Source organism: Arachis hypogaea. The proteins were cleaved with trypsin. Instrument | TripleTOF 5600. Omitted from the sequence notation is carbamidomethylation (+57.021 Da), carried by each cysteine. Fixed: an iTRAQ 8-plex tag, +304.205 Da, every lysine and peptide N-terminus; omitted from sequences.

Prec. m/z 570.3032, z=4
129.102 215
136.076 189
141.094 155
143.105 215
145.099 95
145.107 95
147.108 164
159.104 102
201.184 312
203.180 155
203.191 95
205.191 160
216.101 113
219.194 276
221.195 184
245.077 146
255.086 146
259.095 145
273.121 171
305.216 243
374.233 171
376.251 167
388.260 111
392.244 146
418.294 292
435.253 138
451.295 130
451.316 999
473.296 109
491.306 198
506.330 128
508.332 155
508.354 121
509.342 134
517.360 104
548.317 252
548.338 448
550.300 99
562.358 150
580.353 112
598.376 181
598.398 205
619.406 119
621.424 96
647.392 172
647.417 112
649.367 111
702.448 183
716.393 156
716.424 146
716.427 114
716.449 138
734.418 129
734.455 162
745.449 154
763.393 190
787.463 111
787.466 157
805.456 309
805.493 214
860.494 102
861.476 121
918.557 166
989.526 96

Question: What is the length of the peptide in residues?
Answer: 17 residues long.

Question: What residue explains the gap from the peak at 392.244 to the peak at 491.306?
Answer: The step is 99.062; valine (V) has residue mass 99.068 and matches it.

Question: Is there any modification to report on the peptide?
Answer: Nope.

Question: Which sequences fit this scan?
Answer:
* SVGVSAISGAGVEDFFK, probability 0.99

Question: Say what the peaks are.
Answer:
b1+: 392.244
y1+: 451.316
b2-H2O+: 473.296
b2+: 491.306
b3+: 548.338
y2+: 598.376
a4+: 619.406
b4+: 647.392
b5-H2O+: 716.424
y3+: 745.449
b6-H2O+: 787.463
b6+: 805.456
y4+: 860.494
b7+: 918.557
y5+: 989.526

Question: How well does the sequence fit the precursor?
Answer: The calculated m/z comes out at 570.3189, for an error of -27.6 ppm.